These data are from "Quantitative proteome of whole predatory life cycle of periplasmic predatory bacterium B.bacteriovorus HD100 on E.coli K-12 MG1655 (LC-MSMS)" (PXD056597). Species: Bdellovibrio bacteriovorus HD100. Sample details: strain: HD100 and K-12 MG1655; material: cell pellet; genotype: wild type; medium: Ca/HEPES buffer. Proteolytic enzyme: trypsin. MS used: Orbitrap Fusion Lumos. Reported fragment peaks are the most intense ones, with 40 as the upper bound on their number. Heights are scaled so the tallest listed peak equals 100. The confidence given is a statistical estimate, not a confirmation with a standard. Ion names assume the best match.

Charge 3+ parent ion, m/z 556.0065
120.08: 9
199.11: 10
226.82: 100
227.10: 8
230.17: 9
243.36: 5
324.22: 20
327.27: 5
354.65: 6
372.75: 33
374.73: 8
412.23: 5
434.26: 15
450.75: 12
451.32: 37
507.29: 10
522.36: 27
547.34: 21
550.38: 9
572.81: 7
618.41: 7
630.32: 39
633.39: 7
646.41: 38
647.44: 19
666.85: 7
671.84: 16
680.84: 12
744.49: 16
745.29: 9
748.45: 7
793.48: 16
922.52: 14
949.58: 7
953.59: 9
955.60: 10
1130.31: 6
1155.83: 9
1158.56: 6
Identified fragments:
mz,ion
451.32,y1 +K(tmtpro)
550.38,y2 +V
647.44,y3 +P
324.22,y3++
744.49,y4 +P
372.75,y4++
434.26,b1 +(tmtpro)-E
547.34,b2 +L
646.41,b3 +V
793.48,b4 +F
922.52,b5 +E
618.41,a3
199.11,int EP-CO
227.10,int EP
120.08,F immonium
Sequence: (tmtpro)-ELVFEPPVK(tmtpro) - 0.99
Calculated mass: 1664.9998 Da
Precursor mass error: -1.3 ppm
Cleavages seen: 8 of 8
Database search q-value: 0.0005
Taxon: Bdellovibrio bacteriovorus
Order taken from the database: none